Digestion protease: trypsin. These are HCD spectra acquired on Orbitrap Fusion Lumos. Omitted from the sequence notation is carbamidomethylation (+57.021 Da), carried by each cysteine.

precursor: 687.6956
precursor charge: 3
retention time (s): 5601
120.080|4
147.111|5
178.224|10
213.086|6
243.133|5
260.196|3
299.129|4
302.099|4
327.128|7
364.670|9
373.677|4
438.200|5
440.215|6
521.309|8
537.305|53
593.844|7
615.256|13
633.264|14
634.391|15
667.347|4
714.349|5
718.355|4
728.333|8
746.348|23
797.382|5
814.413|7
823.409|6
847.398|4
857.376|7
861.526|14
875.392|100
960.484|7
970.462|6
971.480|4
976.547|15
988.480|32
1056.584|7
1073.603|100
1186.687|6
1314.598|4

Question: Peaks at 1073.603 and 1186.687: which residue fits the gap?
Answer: Taking the difference yields 113.084, in agreement with leucine or isoleucine (L/I), residue mass 113.084.

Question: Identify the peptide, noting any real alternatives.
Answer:
1. HGYTSSLELPDNILNFIK | 99%

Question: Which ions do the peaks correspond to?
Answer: y1 +K at 147.111; y2 +I at 260.196; y4 +NF at 521.309; y5 +L at 634.391; y7 +NI at 861.526; y8 +D at 976.547; y9 +P at 1073.603; y9(2+) at 537.305; y10 +L at 1186.687; y10(2+) at 593.844; b6 at 633.264; b7 +L at 746.348; b7(2+) at 373.677; b8 +E at 875.392; b8(2+) at 438.200; b9 +L at 988.480; b12 +PDN at 1314.598; b13(2+) +I at 714.349; y9-NH3 at 1056.584; b6-H2O at 615.256; b7-H2O at 728.333; b7-H2O(2+) at 364.670; b8-H2O at 857.376; b9-H2O at 970.462; a7 at 718.355; a8 at 847.398; a9 at 960.484; int(PD) at 213.086; int(LE) at 243.133; int(PDN) at 327.128; int(LPDN) at 440.215; int(PDNILN) at 667.347; imm. F at 120.080